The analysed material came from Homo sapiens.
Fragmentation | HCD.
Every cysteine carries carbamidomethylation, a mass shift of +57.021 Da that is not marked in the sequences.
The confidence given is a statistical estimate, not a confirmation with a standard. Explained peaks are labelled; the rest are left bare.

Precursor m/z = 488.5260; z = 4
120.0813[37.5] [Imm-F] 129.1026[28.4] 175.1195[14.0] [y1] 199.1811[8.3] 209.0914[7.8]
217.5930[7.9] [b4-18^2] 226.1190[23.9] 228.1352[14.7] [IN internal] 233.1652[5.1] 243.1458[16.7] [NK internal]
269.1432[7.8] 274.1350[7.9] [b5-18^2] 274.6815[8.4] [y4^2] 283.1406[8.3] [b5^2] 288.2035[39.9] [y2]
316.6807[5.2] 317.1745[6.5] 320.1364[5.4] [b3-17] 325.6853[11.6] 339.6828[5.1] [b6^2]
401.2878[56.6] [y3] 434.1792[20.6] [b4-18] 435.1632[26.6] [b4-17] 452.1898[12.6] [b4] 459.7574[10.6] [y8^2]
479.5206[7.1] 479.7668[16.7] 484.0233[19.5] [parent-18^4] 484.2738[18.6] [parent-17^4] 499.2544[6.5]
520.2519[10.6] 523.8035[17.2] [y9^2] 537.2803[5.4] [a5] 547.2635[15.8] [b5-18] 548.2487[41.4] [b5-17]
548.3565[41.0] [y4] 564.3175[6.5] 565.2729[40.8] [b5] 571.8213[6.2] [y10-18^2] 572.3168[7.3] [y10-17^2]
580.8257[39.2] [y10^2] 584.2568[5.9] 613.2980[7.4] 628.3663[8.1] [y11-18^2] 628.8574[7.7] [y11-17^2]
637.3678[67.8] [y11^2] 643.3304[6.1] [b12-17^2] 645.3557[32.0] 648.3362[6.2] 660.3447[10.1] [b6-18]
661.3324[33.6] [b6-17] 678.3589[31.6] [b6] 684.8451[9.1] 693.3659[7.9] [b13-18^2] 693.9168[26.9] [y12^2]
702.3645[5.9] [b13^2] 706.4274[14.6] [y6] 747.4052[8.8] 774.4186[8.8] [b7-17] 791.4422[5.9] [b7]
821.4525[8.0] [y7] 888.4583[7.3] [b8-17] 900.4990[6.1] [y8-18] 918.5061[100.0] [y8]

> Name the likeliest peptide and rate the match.
QAHDLLINKPDGTFLLR
Confidence: 0.99

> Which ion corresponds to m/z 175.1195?
m/z 175.1195 is y1: the last residue (R), charge 1+.

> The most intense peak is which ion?
The ion observed at m/z 918.5061 is y8. It represents the last 8 residues (PDGTFLLR), charge 1+.